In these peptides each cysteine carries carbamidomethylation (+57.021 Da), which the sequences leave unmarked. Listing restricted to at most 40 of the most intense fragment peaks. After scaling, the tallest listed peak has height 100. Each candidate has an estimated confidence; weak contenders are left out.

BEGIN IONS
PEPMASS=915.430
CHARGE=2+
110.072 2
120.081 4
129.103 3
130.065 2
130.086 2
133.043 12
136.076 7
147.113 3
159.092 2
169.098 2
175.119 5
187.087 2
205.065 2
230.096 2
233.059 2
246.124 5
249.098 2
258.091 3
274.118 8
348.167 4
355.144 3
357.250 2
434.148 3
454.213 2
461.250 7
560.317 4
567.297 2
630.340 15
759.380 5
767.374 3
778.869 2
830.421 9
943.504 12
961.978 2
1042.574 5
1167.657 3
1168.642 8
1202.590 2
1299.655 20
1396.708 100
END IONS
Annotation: 133.043 (imm(C(cam))), 159.092 (imm(W)), 175.119 (y1), 230.096 (CP-CO internal), 246.124 (a2), 258.091 (CP internal), 274.118 (b2), 355.144 (CPP internal), 434.148 (b3), 454.213 (PPCV internal), 567.297 (PPCVL internal), 630.340 (y5), 759.380 (y6), 778.869 (y13++), 830.421 (y7), 943.504 (y8), 1042.574 (y9), 1202.590 (y10), 1299.655 (y11), 1396.708 (y12)
Best match: SWCPPCVLAEPMVQR
Probability correct: 99%
Modified residues: only the fixed ones | Formula: C79H124N22O22S3 | Explained intensity: 77% | Cleavages seen: 10 of 14 | Source protein: acireductone dioxygenase (Fe(2+)-requiring) (Tb11.55.0024, Q386Z8) | Location: 242-256 | Taxon: Trypanosoma brucei | Measured neutral mass: 1828.845 Da

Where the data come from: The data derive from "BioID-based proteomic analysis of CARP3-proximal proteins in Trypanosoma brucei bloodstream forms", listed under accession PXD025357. The sample originates from Trypanosoma brucei. Experimental condition: material: cells; time: bloodstream form. The proteins had been digested by trypsin. Spectrometer: Q Exactive. Fragments with a clear isotope pattern were recalculated as singly charged ions.